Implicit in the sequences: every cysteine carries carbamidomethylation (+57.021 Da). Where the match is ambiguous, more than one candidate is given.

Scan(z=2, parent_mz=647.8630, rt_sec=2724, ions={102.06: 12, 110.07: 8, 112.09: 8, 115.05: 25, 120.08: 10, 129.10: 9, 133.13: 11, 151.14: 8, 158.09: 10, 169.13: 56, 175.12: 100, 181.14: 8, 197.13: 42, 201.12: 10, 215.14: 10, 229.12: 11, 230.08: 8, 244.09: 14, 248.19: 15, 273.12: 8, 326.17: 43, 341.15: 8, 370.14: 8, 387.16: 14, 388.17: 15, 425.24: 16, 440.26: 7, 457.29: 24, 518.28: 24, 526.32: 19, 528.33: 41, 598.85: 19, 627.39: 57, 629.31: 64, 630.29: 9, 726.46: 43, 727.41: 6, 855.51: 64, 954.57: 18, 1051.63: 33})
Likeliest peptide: (+43.01)-AEPVEVVAPRGK
Probability correct: 0.90
Lower-ranked matches: none in contention
Precursor error: +5.7 ppm
Intensity explained: 48%
Bond coverage: 8 of 11
Protein: Poly [ADP-ribose] polymerase 1 (PARP1, P09874)
Protein's organism: Homo sapiens
Precursor neutral mass: 1293.711 Da
Fragment annotation: 102.06 = imm(E); 112.09 = imm(R-17); 115.05 = b1; 129.10 = y1-18; 244.09 = b2; 326.17 = EPV internal; 341.15 = b3; 425.24 = PVEV internal; 440.26 = y4-17; 457.29 = y4; 526.32 = y10(2+); 528.33 = y5; 627.39 = y6; 726.46 = y7; 855.51 = y8; 954.57 = y9; 1051.63 = y10

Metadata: Organism: Homo sapiens. Experimental condition: material: T lymphocyte nuclei; extract: TiO2 phosphopeptide enrichment; silac mix: resting vs IL-2 stimulated 5 min. Digestion: trypsin. Ions fragmented via HCD.